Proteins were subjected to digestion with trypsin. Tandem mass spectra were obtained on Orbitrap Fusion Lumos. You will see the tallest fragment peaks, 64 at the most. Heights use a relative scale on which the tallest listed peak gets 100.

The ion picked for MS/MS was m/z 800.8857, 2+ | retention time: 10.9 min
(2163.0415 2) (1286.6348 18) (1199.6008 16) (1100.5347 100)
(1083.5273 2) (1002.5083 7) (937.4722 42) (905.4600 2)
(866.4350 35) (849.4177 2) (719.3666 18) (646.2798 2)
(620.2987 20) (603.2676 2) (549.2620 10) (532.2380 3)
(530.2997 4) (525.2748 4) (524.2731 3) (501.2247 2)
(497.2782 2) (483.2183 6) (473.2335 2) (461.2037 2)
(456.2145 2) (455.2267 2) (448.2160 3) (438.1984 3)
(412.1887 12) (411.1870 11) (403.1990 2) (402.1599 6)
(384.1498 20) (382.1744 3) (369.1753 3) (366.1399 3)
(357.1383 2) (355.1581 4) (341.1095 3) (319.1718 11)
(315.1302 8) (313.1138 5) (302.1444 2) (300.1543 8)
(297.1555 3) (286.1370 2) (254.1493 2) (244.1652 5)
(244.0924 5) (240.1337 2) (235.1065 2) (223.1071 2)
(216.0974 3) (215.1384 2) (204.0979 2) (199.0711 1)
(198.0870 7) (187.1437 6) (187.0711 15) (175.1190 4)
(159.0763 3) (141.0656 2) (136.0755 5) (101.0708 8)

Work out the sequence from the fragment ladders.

The precursor has m/z 800.8857 and charge 2+, which gives a neutral mass of 1599.757 Da.

For the y series, read from the C-terminus and start from water plus a proton (19.018):
y1 175.1190: +156.1012 = R
y3 319.1718: +144.0528 = maybe G + S; order not shown
y4 448.2160: +129.0442 = E
y5 549.2620: +101.0460 = T
y6 620.2987: +71.0367 = A
y7 719.3666: +99.0679 = V
y8 866.4350: +147.0684 = F
y9 937.4722: +71.0372 = A
y10 1100.5347: +163.0625 = Y
y11 1199.6008: +99.0661 = V
y12 1286.6348: +87.0340 = S
Subtract the last y ion from the whole peptide (MH+): 314.13 = maybe Q + W; order not shown

Beginning at a proton (1.007), read the b ions from the N-terminus:
b 187.0711: +186.0638 = maybe W, or A + D, or E + G; order not shown
b 315.1302: +128.0591 = Q
b 402.1599: +87.0297 = S
b 501.2247: +99.0648 = V

The steps fix [186.0638]QSVYAFVATE[144.0528]R, where a mass stands for residues that they leave open.

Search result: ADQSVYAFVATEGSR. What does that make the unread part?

186.0638 Da is AD, whose residues add up to 186.064.
144.0528 Da is GS, whose residues add up to 144.053.
Total: 1599.753 Da calculated, 1599.757 Da from the precursor.

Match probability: 0.99
Peak labels:
mz,ion
1100.5347,y10
937.4722,y9
866.4350,y8
384.1498,b4-H2O
620.2987,y6
719.3666,y7
1286.6348,y12
1199.6008,y11
187.0711,b2
319.1718,y3
549.2620,y5
101.0708,immonium Q
315.1302,b3
198.0870,int. QS-H2O
402.1599,b4
483.2183,b5-H2O
136.0755,immonium Y
244.0924,int. DQ
175.1190,y1
448.2160,y4
532.2380,y5-NH3
216.0974,int. QS
159.0763,a2
382.1744,int. YAF
473.2335,a5
235.1065,int. YA
501.2247,b5
603.2676,y6-NH3
302.1444,y3-NH3
646.2798,b6-H2O